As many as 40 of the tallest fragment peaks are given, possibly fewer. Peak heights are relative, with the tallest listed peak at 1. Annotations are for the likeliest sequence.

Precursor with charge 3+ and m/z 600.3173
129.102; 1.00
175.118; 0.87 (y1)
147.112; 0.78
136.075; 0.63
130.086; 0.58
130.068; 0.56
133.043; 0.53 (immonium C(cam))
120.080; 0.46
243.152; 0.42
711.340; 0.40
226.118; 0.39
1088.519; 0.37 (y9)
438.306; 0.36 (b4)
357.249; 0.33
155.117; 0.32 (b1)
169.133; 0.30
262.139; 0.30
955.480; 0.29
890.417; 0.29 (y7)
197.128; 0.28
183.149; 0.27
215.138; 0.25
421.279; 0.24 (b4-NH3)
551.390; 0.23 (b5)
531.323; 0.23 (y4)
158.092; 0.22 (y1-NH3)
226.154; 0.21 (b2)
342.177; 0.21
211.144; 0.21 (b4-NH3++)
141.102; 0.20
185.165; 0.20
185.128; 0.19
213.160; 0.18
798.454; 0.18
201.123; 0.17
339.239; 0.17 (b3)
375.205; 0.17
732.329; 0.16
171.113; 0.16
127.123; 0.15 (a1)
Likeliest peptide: [Delta:H(2)C(2)]-KAIVIC[Carbamidomethyl]PTDEDLKDR
Confidence: favoured, 80%
Lower-ranked matches: n/a

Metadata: Source species: Homo sapiens. The study characterises S656, a molecular glue degrader that drives CRL4-dependent degradation of cyclin K, found in a phenotypic screen of primary acute myeloid leukemia specimens. Whole-proteome mass spectrometry compared OCI-AML5 cells treated for 5 hours with 8 µM S656 or DMSO vehicle in biological triplicate. Conditions of this sample: strain: OCI-AML5; material: cells. Proteolysis was carried out with trypsin. Data were collected with HCD fragmentation on Q Exactive HF.